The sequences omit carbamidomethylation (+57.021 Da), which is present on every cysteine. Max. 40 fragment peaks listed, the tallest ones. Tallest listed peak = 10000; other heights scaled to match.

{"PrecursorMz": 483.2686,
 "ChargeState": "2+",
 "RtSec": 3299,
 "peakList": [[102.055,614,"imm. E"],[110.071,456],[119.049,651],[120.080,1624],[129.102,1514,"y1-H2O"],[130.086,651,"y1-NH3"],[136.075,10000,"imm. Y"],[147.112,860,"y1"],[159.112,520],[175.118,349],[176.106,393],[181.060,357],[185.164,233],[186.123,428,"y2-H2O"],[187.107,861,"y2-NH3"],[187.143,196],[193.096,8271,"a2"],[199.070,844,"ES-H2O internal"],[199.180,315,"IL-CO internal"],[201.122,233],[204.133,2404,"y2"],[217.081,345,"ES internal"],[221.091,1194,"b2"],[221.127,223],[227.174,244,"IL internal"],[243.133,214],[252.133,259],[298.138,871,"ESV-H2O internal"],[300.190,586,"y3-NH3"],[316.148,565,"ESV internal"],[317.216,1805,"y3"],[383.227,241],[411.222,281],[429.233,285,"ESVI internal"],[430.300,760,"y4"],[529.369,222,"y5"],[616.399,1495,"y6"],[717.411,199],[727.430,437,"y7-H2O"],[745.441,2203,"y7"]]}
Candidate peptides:
* GYESVILGK	99%
Modifications: none; Calculated monoisotopic mass: 964.5229 Da; Precursor error: -0.3 ppm; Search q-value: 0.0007; Protein: Carboxylic ester hydrolase (Bma-ace-3, A0A0H5S7R0); Position in protein: 40-48; Organism: Brugia malayi; Neutral mass: 964.523 Da

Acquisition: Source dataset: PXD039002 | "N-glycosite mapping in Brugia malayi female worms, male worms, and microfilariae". Taxon: Brugia malayi. Sample details: material: microfilariae; time: microfilariae; treatment: PNGase F deglycosylation in 18O water; extract: total tryptic peptides (no enrichment). Digestion was done with trypsin. Acquisition: HCD on Q Exactive.